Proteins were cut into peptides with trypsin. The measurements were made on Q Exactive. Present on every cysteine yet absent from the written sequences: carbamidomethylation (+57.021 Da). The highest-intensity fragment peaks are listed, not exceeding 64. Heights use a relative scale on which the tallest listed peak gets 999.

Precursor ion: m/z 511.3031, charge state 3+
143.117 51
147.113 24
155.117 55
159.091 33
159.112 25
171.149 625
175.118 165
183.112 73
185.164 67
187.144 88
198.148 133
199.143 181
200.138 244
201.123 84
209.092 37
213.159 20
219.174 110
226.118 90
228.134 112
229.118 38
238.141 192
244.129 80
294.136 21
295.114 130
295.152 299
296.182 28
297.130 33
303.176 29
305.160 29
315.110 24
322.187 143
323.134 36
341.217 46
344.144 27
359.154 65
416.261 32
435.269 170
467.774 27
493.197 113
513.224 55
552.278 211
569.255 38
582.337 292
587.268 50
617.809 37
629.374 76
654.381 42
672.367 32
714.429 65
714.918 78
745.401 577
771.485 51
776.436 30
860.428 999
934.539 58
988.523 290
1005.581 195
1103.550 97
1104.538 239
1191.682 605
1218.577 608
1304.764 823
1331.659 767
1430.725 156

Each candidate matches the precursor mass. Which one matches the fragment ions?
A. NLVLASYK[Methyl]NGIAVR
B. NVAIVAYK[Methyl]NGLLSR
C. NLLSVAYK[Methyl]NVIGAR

Option C. Matches (b and y ions) = 7 for A, 1 for B and 12 for C.

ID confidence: good, 90%
Annotation:
- y1, 175.118
- a2, 200.138
- b2, 228.134
- y3, 303.176
- b3, 341.217
- y4, 416.261
- y8²⁺, 467.774
- y6, 629.374
- y7, 771.485
- y8, 934.539
- y9, 1005.581
- y11, 1191.682
- y12, 1304.764